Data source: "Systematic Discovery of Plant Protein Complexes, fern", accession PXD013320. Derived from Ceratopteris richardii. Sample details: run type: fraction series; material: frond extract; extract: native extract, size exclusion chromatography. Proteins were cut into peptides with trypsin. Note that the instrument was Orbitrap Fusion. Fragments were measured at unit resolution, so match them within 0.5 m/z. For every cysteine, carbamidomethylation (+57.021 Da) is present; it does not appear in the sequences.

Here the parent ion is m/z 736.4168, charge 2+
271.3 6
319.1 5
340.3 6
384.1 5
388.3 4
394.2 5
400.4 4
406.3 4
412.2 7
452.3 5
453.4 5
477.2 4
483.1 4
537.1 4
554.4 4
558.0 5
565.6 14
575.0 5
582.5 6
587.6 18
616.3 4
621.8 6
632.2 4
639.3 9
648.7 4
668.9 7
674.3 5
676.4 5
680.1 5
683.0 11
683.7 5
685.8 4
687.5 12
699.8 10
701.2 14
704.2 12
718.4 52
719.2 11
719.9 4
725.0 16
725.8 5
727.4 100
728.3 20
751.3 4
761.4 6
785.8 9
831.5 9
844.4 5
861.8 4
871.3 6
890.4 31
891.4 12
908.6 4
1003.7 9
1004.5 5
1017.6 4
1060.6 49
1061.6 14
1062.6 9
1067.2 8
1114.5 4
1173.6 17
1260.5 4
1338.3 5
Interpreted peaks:
mz,ion
319.1,y3
406.3,y4
477.2,y5
704.2,y7
890.4,y8
1060.6,y10
1173.6,y11
587.6,y11 2+
412.2,b4
394.2,b4-H2O
452.3,b5-NH3
751.3,b7-NH3
384.1,a4
554.4,a6
727.4,prec-H2O 2+
891.4,y8 M+1
1061.6,y10 M+1
Candidate: QGLIGIWNLASTAK 99%
Mods: none
Chemical formula: C67H110N18O19
Share of listed intensity explained: 45%
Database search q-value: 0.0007
Source protein: MACPF domain-containing protein (KP509_09G095600, A0A8T2U4W3)
Location: 294-307
Protein's organism: Ceratopteris richardii
Order taken from the database: Q1-L3, G5-I6, N8-L9, T12-K14